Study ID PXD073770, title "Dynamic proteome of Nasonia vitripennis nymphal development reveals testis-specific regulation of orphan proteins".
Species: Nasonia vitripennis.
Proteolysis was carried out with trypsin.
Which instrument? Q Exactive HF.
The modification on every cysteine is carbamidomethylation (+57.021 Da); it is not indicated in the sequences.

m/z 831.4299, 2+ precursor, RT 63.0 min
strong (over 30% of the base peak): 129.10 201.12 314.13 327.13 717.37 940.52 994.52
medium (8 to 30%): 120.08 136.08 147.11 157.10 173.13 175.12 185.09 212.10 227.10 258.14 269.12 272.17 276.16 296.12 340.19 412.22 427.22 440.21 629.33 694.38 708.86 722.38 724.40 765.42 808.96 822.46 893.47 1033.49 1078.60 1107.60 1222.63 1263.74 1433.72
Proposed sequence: EVPNDITQATFAVEK - probable, 90%
Calculated mass: 1660.8308 Da | Mass error: +8.7 ppm | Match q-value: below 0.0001 | Measured neutral mass: 1660.845 Da | Order not fixed by the main ion series: E1-V2, P3-N4, T10-V13
Peak identities:
147.11  y1
276.16  y2
694.38  y6
765.42  y7
893.47  y8
994.52  y9
1107.60  y10
1222.63  y11
1433.72  y13
717.37  y13 2+
440.21  b4
129.10  y1-H2O
258.14  y2-H2O
708.86  y13-NH3 2+
201.12  a2
412.22  a4
327.13  int. PND
120.08  F immonium